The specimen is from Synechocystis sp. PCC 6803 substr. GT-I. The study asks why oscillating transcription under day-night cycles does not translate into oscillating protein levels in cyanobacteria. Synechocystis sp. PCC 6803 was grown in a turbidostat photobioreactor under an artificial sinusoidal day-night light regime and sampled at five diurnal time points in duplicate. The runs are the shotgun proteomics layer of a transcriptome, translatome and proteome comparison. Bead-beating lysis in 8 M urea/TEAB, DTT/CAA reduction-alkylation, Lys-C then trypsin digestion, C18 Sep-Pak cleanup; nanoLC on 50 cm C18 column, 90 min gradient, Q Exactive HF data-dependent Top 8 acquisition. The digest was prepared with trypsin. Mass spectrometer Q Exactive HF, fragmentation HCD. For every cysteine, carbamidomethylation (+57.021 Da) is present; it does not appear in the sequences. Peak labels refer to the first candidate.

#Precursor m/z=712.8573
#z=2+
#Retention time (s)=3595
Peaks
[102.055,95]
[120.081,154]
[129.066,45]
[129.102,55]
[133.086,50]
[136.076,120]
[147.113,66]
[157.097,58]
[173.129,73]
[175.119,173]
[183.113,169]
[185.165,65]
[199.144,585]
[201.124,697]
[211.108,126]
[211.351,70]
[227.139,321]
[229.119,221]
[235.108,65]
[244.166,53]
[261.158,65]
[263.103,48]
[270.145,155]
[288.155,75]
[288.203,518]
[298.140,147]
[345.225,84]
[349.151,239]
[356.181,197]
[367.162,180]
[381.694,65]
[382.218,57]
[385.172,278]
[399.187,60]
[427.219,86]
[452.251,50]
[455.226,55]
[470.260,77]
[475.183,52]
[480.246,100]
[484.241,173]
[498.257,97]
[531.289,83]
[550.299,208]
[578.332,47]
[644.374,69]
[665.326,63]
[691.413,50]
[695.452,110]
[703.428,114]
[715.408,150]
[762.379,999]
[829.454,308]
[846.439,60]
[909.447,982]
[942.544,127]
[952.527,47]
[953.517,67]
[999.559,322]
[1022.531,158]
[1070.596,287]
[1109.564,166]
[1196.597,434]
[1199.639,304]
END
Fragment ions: a1 = 102.06; imm F = 120.08; y1 = 175.12; a2 = 201.12; b2-H2O = 211.11; b2 = 229.12; DF-CO internal = 235.11; IF internal = 261.16; DF internal = 263.10; a3 = 288.16; y2 = 288.20; b3-H2O = 298.14; y6^2+ = 381.69; b4-H2O = 385.17; y7^2+ = 455.23; PDFD internal = 475.18; b5-H2O = 498.26; y4 = 550.30; y5 = 665.33; y6 = 762.38; y7 = 909.45; y8 = 1022.53; y9 = 1109.56; y10 = 1196.60
Assignment: EVSSIFPDFDLR - 0.99
Chemical formula: C65H97N15O21
Monoisotopic mass: 1423.6983 Da
Precursor mass error: +1.2 ppm
Explained intensity: 53%
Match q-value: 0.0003